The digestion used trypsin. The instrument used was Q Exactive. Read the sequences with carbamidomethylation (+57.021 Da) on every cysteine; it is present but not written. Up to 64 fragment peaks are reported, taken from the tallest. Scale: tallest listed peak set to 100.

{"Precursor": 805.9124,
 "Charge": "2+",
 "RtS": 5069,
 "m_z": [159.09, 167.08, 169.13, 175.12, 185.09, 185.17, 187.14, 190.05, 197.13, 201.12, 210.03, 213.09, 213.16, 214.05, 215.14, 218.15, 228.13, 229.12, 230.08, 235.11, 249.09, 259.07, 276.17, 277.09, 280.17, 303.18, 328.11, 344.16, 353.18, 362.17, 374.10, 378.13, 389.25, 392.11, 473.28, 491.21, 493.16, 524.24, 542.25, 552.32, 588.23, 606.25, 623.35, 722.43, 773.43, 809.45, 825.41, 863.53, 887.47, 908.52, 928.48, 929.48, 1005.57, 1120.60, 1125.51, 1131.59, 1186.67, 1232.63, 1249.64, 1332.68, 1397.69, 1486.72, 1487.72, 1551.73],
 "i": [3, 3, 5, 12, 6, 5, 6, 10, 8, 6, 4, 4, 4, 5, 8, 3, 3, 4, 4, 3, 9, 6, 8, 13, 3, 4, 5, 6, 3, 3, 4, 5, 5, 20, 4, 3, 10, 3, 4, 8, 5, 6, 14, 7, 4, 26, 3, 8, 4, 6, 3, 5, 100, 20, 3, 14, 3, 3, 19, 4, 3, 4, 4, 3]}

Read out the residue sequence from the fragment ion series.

The precursor ion at m/z 805.9124 carries charge 2+, so its neutral mass is 1609.810 Da.

The y series goes from the C-terminus, and its starting value is water plus a proton (19.018):
y1 175.12: +156.10 = R
y2 276.17: +101.05 = T
y3 389.25: +113.08 = L/I
y4 552.32: +163.07 = Y
y5 623.35: +71.03 = A
y7 809.45: +186.10 = perhaps S + V (order unknown)
y8 908.52: +99.07 = V
y9 1005.57: +97.05 = P
y10 1120.60: +115.03 = D
y11 1249.64: +129.04 = E
Beyond the last y ion, up to the whole peptide (MH+): 361.18 = unidentified residues

b ladder as read from the N-terminus, with a proton (1.007) as the base:
b2 215.14: +214.13 = perhaps L/I + T (order unknown)
b3 362.17: +147.03 = M(+15.99)
b5 606.25: +244.08 = perhaps D + E, or M(+15.99) + P (order unknown)

Putting the steps together: [214.13 Da]M(ox)EDPV[186.10 Da]AYLTR. This is not a full sequence. Mass does not tell L from I, so L stands for either.

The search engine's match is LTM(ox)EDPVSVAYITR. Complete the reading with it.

214.13 Da is LT, whose residues add up to 214.132.
186.10 Da is SV, whose residues add up to 186.100.
The whole peptide comes to 1609.802 Da, against 1609.810 measured.

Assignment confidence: almost certain
Fragment matches: 1005.57 is y9 | 809.45 is y7 | 1120.60 is y10 | 392.11 is internal-M(ox)ED | 1249.64 is y11 | 623.35 is y5 | 277.09 is internal-M(ox)E | 175.12 is y1 | 493.16 is internal-TM(ox)ED | 249.09 is internal-TM(ox) | 215.14 is b2 | 552.32 is y4 | 197.13 is b2-H2O | 276.17 is y2 | 187.14 is a2 | 259.07 is internal-M(ox)E-H2O | 606.25 is b5 | 344.16 is b3-H2O | 185.09 is internal-DP-CO | 908.52 is y8 | 389.25 is y3 | 588.23 is b5-H2O | 378.13 is internal-TM(ox)E | 213.09 is internal-DP | 1332.68 is y12-CH4SO | 374.10 is internal-M(ox)ED-H2O | 542.25 is b5-CH4SO | 362.17 is b3 | 235.11 is internal-AY